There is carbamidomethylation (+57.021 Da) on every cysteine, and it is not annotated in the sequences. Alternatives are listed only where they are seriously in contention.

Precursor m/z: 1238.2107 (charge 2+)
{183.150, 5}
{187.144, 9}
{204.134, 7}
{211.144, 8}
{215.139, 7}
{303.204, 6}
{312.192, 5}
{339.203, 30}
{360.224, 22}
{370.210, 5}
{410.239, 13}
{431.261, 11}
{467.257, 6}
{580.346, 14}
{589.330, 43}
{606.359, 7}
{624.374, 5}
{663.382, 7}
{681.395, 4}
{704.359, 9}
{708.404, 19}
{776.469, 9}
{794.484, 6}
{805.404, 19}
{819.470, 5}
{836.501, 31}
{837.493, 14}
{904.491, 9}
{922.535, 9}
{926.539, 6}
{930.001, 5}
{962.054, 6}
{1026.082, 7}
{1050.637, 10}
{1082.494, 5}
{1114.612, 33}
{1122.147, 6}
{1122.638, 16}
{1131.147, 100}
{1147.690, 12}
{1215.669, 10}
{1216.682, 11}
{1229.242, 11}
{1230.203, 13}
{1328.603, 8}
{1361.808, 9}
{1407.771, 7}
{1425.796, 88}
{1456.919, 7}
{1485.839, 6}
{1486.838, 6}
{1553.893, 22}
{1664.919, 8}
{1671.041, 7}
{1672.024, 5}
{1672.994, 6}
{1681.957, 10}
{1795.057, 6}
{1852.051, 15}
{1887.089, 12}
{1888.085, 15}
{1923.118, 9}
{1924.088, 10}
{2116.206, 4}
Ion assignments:
m/z 204.13: y2
m/z 303.20: y3
m/z 360.22: y4
m/z 431.26: y5
m/z 589.33: y7
m/z 704.36: y8
m/z 805.40: y9
m/z 904.49: y10
m/z 1114.61: y12
m/z 1215.67: y13
m/z 1425.80: y15
m/z 1553.89: y16
m/z 1681.96: y17
m/z 1795.06: y18
m/z 1852.05: y19
m/z 926.54: y19 2+
m/z 1923.12: y20
m/z 962.05: y20 2+
m/z 1026.08: y21 2+
m/z 1131.15: y23 2+
m/z 215.14: b2
m/z 312.19: b3
m/z 624.37: b6
m/z 681.40: b7
m/z 794.48: b8
m/z 922.54: b9
m/z 1050.64: b10
m/z 1147.69: b11
m/z 1361.81: b13
m/z 1671.04: b16
m/z 1887.09: b18
m/z 2116.21: b21
m/z 1407.77: y15-H2O
m/z 1664.92: y17-NH3
m/z 1122.15: y23-H2O 2+
m/z 1122.64: y23-NH3 2+
m/z 606.36: b6-H2O
m/z 663.38: b7-H2O
m/z 776.47: b8-H2O
m/z 187.14: a2
m/z 183.15: int IP-CO
m/z 211.14: int IP
m/z 339.20: int PLQ
m/z 370.21: int LQAG
m/z 410.24: int PLQA
m/z 580.35: int PLQAGL
m/z 1216.68: y13 13C
m/z 1888.09: b18 13C
Top candidate: TIPLQAGLQKPLTPLVTDGTAGVGK
Match probability: 99%
PTMs: none
Elemental formula: C111H191N29O34
Calculated mass: 2474.4108 Da
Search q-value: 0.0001
Order taken from the database: T1-I2, P14-L15, G19-T20, G24-K25

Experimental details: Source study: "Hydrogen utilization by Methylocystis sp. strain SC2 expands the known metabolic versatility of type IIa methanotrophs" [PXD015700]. Sampled organism(s): Methylocystis hydrogenophila. Experimental condition: strain: SC2; material: cells. Proteins were digested with trypsin. The experiment used Q Exactive as its mass spectrometer.